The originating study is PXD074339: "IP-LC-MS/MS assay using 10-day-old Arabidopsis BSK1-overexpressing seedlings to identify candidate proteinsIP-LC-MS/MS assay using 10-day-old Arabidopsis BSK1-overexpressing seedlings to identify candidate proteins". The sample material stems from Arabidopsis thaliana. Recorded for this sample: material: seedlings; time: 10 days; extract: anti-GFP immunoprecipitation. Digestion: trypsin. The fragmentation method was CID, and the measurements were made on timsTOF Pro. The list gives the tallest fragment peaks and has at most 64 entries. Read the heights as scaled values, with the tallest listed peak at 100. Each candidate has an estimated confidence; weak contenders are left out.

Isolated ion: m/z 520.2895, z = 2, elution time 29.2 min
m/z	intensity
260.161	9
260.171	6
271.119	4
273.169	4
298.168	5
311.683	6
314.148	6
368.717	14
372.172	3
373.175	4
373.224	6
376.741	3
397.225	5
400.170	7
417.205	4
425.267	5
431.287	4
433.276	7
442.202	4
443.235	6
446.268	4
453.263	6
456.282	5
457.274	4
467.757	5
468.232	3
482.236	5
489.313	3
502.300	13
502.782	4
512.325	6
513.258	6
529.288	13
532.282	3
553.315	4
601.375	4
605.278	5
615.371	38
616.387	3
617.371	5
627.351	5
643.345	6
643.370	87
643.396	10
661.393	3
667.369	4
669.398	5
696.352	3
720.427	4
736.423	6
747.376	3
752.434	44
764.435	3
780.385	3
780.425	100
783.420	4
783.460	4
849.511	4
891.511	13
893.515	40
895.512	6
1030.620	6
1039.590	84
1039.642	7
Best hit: no reliable match